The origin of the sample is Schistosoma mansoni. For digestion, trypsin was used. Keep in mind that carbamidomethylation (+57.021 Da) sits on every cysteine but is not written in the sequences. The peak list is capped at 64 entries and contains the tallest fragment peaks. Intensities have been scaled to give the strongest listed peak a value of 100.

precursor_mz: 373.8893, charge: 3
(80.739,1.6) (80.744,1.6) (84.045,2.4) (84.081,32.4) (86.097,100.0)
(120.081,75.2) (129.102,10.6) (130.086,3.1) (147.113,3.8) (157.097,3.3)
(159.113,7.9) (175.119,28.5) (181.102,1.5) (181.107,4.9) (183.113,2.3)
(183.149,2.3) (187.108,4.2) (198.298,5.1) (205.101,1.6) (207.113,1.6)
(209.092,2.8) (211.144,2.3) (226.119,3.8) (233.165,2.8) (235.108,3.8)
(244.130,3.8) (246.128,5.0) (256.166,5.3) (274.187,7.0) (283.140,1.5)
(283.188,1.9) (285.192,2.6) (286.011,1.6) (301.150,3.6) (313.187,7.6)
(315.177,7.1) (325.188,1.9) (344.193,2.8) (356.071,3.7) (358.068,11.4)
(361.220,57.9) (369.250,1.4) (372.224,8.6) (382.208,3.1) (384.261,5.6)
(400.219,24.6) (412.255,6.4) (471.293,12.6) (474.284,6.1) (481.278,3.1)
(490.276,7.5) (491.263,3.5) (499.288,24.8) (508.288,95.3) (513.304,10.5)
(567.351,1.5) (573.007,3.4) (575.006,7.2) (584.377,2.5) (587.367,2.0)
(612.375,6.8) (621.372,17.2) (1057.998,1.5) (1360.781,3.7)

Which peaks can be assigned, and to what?
K-NH3 immonium 84.081
L/I immonium 86.097
F immonium 120.081
int(GV-CO) 129.102
int(GV) 157.097
int(SV-CO) 159.113
y(1) 175.119
int(SV) 187.108
int(FS-CO) 207.113
b(2)-H2O 226.119
int(FS) 235.108
b(2) 244.130
int(GVV) 256.166
y(2) 274.187
b(3)-H2O 283.140
int(KGV) 285.192
b(3) 301.150
y(3)-NH3 344.193
y(3) 361.220
int(GVVL) 369.250
a(4) 372.224
b(4)-H2O 382.208
int(KGVV) 384.261
b(4) 400.219
a(5) 471.293
b(5)-H2O 481.278
y(4)-H2O 490.276
y(4)-NH3 491.263
b(5) 499.288
y(4) 508.288
a(6) 584.377
b(6) 612.375
y(5) 621.372

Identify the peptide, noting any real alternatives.
1. DKGVVLFSVR	0.99

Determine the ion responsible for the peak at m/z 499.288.
m/z 499.288 is due to b(5), that is, the first 5 residues (DKGVV), charge 1+.